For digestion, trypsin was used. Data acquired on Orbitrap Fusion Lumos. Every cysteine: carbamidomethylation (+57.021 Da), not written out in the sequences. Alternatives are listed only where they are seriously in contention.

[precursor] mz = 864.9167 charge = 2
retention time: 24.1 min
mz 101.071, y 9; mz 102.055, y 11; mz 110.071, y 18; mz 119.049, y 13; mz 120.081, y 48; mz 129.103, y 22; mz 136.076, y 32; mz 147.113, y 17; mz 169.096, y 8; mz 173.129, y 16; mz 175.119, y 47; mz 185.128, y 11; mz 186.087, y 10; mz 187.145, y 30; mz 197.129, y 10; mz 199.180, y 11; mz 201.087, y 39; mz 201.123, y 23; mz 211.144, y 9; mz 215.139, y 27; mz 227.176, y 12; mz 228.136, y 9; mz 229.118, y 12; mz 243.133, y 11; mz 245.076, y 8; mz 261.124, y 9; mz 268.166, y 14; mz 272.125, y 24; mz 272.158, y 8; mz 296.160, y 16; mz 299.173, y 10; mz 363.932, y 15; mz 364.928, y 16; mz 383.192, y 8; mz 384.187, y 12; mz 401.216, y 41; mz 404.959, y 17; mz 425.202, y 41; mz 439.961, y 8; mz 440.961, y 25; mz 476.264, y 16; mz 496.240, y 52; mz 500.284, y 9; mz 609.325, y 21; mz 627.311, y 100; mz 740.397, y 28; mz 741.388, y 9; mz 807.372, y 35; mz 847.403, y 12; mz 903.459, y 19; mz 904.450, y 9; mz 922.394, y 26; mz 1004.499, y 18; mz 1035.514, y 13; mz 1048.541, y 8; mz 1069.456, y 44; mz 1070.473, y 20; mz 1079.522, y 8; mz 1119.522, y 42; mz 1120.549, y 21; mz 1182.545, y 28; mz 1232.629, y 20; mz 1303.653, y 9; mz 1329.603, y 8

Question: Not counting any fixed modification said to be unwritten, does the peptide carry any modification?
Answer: No, there is none to report.

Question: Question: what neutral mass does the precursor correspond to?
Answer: 1727.819 Da = 2 × (m/z − 1.00728).

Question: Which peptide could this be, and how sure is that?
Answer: TLANFLFDSEDAMVR 99%

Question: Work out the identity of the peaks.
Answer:
175.12 → y1
476.26 → y4
807.37 → y7
922.39 → y8
1069.46 → y9
1182.55 → y10
1329.60 → y11
215.14 → b2
197.13 → b2-H2O
268.17 → b3-H2O
383.19 → b4-NH3
904.45 → b8-H2O
187.15 → a2
299.17 → int(LAN)
102.06 → immonium E
120.08 → immonium F

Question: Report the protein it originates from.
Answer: Chaperone protein ClpB (clpB, Q9KU18), residues 617 to 631.

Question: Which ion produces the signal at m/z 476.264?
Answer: Assignment for m/z 476.264: y4, i.e. the last 4 residues (AMVR), charge 1+.

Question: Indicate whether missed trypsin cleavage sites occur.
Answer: No, none.